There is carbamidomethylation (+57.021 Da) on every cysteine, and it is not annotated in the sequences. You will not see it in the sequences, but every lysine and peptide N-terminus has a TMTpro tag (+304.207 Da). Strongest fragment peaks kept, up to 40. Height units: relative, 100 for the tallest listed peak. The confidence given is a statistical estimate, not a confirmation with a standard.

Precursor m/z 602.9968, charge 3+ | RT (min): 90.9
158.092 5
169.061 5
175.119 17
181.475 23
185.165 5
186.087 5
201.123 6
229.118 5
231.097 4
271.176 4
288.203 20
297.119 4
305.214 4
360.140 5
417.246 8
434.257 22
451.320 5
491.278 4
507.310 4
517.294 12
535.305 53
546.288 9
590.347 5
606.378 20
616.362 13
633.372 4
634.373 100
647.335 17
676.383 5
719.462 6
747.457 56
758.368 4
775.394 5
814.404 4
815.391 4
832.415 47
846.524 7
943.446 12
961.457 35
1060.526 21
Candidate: ETVIVEGQTEEIR
Match probability: 99%
Formula: C71[13C]7H132N18[15N]2O28
Monoisotopic mass: 1805.9695 Da
Mass error: -0.5 ppm
Explained intensity: 90%
Cleavages seen: 12 of 12
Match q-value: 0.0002
Protein: Neurofilament heavy polypeptide (Nefh, P19246)
Species: Mus musculus
Ion assignments:
ion	m/z
y1 +R	175.119
y2 +I	288.203
y3 +E	417.246
y4 +E	546.288
y5 +T	647.335
y6 +Q	775.394
y7 +G	832.415
y8 +E	961.457
y9 +V	1060.526
b1 +E	434.257
b2 +T	535.305
b3 +V	634.373
b4 +I	747.457
b5 +V	846.524
y1-NH3	158.092
y2-NH3	271.176
y6-NH3	758.368
y7-H2O	814.404
y7-NH3	815.391
y8-H2O	943.446
b2-H2O	517.294
b3-H2O	616.362
a2	507.310
a3	606.378
a4	719.462
int(GQ)	186.087
int(TV)	201.123
int(VE)	229.118
int(TE)	231.097
int(TEE)	360.140
cleaved tag	305.214

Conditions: The study covers Homo sapiens and Mus musculus. Conditions of this sample: run type: fraction series; material: hippocampus; tmt channels: wild type and Crbn knockout mice (4 each); fraction: 4. Enzymatic digestion was performed using trypsin. Precursors were fragmented using HCD; instrument: Orbitrap Eclipse.